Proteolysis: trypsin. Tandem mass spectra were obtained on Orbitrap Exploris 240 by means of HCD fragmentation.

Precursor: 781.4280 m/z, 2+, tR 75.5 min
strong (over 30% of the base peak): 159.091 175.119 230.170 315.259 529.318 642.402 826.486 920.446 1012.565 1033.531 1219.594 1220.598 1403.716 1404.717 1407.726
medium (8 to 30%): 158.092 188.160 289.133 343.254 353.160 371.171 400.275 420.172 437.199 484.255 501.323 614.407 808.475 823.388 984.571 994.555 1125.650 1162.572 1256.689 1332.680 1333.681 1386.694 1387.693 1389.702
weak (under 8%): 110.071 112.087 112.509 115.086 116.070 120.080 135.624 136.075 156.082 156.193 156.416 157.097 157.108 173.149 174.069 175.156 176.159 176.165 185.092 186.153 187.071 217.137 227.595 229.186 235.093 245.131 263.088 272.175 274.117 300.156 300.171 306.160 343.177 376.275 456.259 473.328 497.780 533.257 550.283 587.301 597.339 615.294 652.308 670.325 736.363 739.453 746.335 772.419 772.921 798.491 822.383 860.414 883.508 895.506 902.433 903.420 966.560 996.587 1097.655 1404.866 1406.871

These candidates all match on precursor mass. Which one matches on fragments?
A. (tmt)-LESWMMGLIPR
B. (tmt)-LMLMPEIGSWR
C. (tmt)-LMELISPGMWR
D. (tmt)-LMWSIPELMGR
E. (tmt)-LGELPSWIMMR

Choose E, (tmt)-LGELPSWIMMR. Matches among the b and y ions: 4 for A, 3 for B, 3 for C, 3 for D and 19 for E.

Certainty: 99%
Peak labels: whole tag = 230.170, b3 = 529.318, b4 = 642.402, y1 = 175.119, W immonium = 159.091, b6 = 826.486, y7 = 920.446, y10 iso1 = 1220.598, y10 = 1219.594, a1 = 315.259, b7 = 1012.565, y8 = 1033.531, a3 = 501.323, b1 = 343.254, a7 = 984.571, b6-H2O = 808.475, y2-NH3 = 289.133, int PSW = 371.171, int LPSW = 484.255, a4 = 614.407, b2 = 400.275, b8 = 1125.650, y6 = 823.388, y3 = 437.199, y3-NH3 = 420.172, y1-NH3 = 158.092, int PSW-H2O = 353.160, y9 = 1162.572, b7-H2O = 994.555, b9 = 1256.689, y2 = 306.160, int MM-CO = 235.093, y4 = 550.283, y7-NH3 = 903.420, int PSWIM = 615.294, a6 = 798.491, int MM = 263.088, R-NH3 immonium = 112.087, int IM-CO = 217.137, y5 = 736.363, int PS = 185.092, int WI = 300.171, b5 = 739.453, int PSWIMM = 746.335, y7-H2O = 902.433, int WI-CO = 272.175, a8 = 1097.655, int SW = 274.117, y4-NH3 = 533.257, int GEL = 300.156, int PS-CO = 157.097, int GE = 187.071, int IM = 245.131, y1-H2O = 157.108, precursor-H2O 2+ = 772.419